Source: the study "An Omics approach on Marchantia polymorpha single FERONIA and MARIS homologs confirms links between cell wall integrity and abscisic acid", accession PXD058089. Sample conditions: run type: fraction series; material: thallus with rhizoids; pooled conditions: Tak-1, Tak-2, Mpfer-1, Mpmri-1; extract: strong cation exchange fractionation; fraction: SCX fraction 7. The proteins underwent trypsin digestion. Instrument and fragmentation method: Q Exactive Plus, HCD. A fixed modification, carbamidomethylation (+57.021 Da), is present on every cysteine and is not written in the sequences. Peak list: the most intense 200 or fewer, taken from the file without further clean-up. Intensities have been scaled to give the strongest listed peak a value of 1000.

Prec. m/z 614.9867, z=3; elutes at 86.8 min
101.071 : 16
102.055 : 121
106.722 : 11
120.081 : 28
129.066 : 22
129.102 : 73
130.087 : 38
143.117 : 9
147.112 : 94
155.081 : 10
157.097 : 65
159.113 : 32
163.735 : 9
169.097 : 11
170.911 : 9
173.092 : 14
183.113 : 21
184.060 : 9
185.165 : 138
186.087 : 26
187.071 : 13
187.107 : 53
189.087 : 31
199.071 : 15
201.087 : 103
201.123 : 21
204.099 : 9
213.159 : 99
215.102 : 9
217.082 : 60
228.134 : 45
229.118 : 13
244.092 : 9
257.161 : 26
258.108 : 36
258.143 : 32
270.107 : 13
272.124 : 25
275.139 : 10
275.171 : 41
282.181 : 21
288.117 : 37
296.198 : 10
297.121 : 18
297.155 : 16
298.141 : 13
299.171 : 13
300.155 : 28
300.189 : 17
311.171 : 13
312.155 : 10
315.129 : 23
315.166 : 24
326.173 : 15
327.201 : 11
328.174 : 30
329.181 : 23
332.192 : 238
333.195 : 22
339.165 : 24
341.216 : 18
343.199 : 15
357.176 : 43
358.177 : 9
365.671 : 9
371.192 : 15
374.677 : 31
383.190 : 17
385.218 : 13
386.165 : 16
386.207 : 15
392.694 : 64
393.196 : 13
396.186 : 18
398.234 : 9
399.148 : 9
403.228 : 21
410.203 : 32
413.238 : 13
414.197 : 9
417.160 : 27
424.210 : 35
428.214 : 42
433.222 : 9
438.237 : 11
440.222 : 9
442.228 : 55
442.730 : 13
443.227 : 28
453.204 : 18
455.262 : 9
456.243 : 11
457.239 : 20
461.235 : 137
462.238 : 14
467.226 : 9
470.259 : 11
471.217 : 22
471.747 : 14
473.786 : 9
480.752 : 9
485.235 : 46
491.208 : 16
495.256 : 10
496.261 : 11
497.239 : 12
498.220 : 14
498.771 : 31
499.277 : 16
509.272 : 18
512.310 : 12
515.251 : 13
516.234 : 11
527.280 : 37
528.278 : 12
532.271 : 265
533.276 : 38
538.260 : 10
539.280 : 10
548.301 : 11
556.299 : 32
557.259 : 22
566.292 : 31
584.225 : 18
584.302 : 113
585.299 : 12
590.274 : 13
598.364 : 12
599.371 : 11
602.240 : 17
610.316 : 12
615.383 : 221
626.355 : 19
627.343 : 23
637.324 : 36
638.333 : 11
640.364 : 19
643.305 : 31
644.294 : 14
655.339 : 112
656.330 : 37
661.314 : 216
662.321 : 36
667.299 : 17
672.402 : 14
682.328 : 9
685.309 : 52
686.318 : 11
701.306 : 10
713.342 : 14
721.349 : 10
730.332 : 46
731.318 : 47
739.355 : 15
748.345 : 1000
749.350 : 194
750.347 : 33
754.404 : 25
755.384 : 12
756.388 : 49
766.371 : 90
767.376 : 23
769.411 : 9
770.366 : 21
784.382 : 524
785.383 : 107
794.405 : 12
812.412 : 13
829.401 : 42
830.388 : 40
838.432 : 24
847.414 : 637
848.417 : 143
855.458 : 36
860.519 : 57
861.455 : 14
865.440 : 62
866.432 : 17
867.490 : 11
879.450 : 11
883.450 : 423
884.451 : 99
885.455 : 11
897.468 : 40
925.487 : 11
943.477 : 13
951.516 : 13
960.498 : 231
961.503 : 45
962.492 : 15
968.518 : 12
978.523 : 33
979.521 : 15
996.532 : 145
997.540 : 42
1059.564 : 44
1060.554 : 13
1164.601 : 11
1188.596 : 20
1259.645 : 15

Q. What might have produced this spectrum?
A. VGAEGGLAEVLVSEAEGQK (prob. 0.99)

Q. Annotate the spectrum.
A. 101.071 is immonium Q, 102.055 is immonium E, 129.066 is internal GA, 129.102 is a2, 130.087 is y1-NH3, 147.112 is y1, 157.097 is b2, 159.113 is internal VS-CO, 169.097 is internal VS-H2O, 173.092 is internal AE-CO, 185.165 is internal VL-CO, 186.087 is internal GQ, 187.071 is internal EG, 187.107 is internal VS, 189.087 is internal SE-CO, 199.071 is internal SE-H2O, 201.087 is internal AE, 201.123 is internal EV-CO, 213.159 is internal VL, 217.082 is internal SE, 228.134 is b3, 229.118 is internal EV, 244.092 is internal EGG, 257.161 is y2-H2O, 258.108 is internal GAE, 258.143 is y2-NH3, 270.107 is internal SEA-H2O, 275.171 is y2, 282.181 is internal LVS-H2O, 288.117 is internal SEA, 297.121 is internal EGQ-H2O, 299.171 is internal GGLA, 300.155 is internal AEV, 300.189 is internal LVS, 315.129 is internal EGQ, 315.166 is y3-NH3, 329.181 is a4, 332.192 is y3, 333.195 is y3 isotope, 339.165 is b4-H2O, 357.176 is b4, 358.177 is b4 isotope, 365.671 is y7-H2O 2+, 371.192 is internal GLAE, 374.677 is y7 2+, 386.165 is internal AEGQ, 396.186 is b5-H2O, 413.238 is internal LAEV, 414.197 is b5, 417.160 is internal SEAE, 424.210 is y8 2+, 443.227 is y4-H2O, 453.204 is b6-H2O, 461.235 is y4, 462.238 is y4 isotope, 471.217 is b6, 471.747 is y9-H2O 2+, 480.752 is y9 2+, 532.271 is y5, 533.276 is y5 isotope, 539.280 is y16 3+, 566.292 is b7-H2O, 584.302 is b7, 627.343 is a8, 637.324 is b8-H2O, 638.333 is b8-H2O isotope, 643.305 is y6-H2O, 655.339 is b8, 661.314 is y6, 662.321 is y6 isotope, 730.332 is y7-H2O, 731.318 is y7-NH3, 748.345 is y7, 749.350 is y7 isotope, 750.347 is y7 2nd isotope, 756.388 is a9, 766.371 is b9-H2O, 767.376 is b9-H2O isotope, 784.382 is b9, 785.383 is b9 isotope, 829.401 is y8-H2O, 830.388 is y8-NH3, 847.414 is y8, 848.417 is y8 isotope, 855.458 is a10, 865.440 is b10-H2O, 883.450 is b10, 884.451 is b10 isotope, 885.455 is b10 2nd isotope, 943.477 is y9-NH3, 960.498 is y9, 961.503 is y9 isotope, 978.523 is b11-H2O, 979.521 is b11-H2O isotope, 996.532 is b11, 997.540 is b11 isotope, 1059.564 is y10, 1259.645 is y12